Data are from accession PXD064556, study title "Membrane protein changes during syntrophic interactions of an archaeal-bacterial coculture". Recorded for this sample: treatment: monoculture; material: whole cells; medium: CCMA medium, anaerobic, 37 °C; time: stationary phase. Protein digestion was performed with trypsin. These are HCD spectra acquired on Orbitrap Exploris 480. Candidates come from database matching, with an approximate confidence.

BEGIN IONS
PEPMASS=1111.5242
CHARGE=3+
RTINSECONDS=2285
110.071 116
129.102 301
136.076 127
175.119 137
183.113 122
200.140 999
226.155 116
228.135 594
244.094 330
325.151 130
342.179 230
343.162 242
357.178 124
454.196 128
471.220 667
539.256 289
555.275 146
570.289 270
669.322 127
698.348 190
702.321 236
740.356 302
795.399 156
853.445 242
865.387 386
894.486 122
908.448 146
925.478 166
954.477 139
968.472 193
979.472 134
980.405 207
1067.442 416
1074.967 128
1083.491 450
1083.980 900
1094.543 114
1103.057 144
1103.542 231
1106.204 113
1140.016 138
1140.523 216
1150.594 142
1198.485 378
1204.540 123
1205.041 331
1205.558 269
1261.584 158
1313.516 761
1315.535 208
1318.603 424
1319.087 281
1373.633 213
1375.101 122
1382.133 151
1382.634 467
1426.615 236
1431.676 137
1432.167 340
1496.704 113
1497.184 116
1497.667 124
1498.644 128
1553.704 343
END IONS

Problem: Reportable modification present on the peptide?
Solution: Nope.

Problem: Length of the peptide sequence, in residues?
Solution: Length: 28 residues.

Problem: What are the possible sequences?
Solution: NINEVQNIELPKEAENAIDMSDYYSNYR
How sure: 0.99

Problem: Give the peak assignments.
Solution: 136.076 [imm. Y], 175.119 [y1+], 200.140 [a2+], 226.155 [internal PK], 228.135 [b2+], 244.094 [internal NE], 325.151 [b3-NH3+], 342.179 [b3+], 343.162 [internal NEV], 357.178 [internal INE], 454.196 [b4-NH3+], 471.220 [b4+], 539.256 [y4+], 555.275 [internal PKEAE], 570.289 [b5+], 669.322 [internal PKEAEN], 698.348 [b6+], 702.321 [y5+], 865.387 [y6+], 908.448 [b8-NH3+], 925.478 [b8+], 980.405 [y7+], 1067.442 [y8+], 1074.967 [y18-NH3++], 1083.491 [y18++], 1140.016 [y19++], 1140.523 [y19++ isotope], 1198.485 [y9+], 1204.540 [y20++], 1205.041 [y20++ isotope], 1313.516 [y10+], 1373.633 [y23-NH3++], 1382.133 [y23++], 1382.634 [y23++ isotope], 1426.615 [y11+], 1431.676 [y24++], 1432.167 [b25-H2O++]

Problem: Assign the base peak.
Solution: m/z 200.140 = a2+; the first 2 residues (NI), charge 1+, minus CO.

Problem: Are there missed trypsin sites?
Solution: 1, after K12.

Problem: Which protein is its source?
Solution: Uncharacterized protein (MMP1475, Q6LX77, Methanococcus maripaludis), residues 250 to 277.

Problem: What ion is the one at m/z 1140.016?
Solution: The peak at m/z 1140.016 is the ion y19++, which here means the last 19 residues (LPKEAENAIDMSDYYSNYR), charge 2+.